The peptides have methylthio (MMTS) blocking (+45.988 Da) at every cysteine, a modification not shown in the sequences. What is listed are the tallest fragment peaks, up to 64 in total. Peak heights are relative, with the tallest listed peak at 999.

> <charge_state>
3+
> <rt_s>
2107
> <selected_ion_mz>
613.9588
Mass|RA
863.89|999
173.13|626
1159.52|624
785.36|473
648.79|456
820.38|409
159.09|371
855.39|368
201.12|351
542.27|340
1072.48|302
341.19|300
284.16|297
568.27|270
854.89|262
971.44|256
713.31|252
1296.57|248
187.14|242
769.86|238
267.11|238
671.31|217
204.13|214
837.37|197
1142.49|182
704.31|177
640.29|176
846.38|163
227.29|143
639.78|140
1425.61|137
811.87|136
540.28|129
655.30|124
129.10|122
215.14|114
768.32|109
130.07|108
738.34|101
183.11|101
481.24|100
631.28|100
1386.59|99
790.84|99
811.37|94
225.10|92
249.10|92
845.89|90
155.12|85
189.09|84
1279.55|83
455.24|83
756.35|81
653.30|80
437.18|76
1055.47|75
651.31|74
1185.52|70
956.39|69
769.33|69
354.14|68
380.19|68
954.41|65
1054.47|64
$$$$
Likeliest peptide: ISTIEHSTWNESNHGK
Confidence: 99%
PTMs: none
Formula: C78H118N24O28
Calculated mass: 1838.8547 Da
Precursor mass error: -0.1 ppm
Intensity explained: 82%
Bonds covered: 14 of 15
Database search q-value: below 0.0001
Precursor neutral mass: 1838.855 Da
Peptide ends: one end was not made by the enzyme
Residues whose order the peaks leave open: G15-K16
Marked peaks: 204.13 is y2, 341.19 is y3, 455.24 is y4, 542.27 is y5, 671.31 is y6, 785.36 is y7, 971.44 is y8, 1072.48 is y9, 1159.52 is y10, 1296.57 is y11, 648.79 is y11 2+, 1425.61 is y12, 713.31 is y12 2+, 769.86 is y13 2+, 820.38 is y14 2+, 863.89 is y15 2+, 201.12 is b2, 129.10 is y1-H2O, 653.30 is y6-H2O, 954.41 is y8-NH3, 1054.47 is y9-H2O, 1142.49 is y10-NH3, 1279.55 is y11-NH3, 639.78 is y11-H2O 2+, 704.31 is y12-H2O 2+, 811.37 is y14-H2O 2+, 811.87 is y14-NH3 2+, 854.89 is y15-H2O 2+, 855.39 is y15-NH3 2+, 183.11 is b2-H2O, 284.16 is b3-H2O, 173.13 is a2, 187.14 is int TI-CO, 189.09 is int ST, 215.14 is int TI, 225.10 is int HS, 249.10 is int EH-H2O, 267.11 is int EH, 354.14 is int EHS, 380.19 is int IEH, 481.24 is int TIEH, 159.09 is W immonium, 640.29 is y11-H2O 2+ isotope, 1055.47 is y9-H2O isotope

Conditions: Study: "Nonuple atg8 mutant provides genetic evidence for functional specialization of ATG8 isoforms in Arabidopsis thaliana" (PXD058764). The origin of the sample is Arabidopsis thaliana. The study tests whether the nine ATG8 isoforms of Arabidopsis thaliana have specialised functions, using a nonuple atg8 mutant complemented with single isoforms. Proximity labelling proteomics (TurboID fused to ATG8A or ATG8H, with TurboID alone as control) in seedlings under nitrogen starvation or control medium identifies isoform-specific interactors. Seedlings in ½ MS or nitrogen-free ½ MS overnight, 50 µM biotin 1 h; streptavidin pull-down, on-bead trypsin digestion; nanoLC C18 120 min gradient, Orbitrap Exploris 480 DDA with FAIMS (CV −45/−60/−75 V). Sample conditions: strain: Col-0; material: seedlings, 7-day-old; extract: streptavidin pull-down of biotinylated proteins, on-bead trypsin digest. Digestion protease: trypsin. MS2 spectra: HCD, acquired on Orbitrap Exploris 480.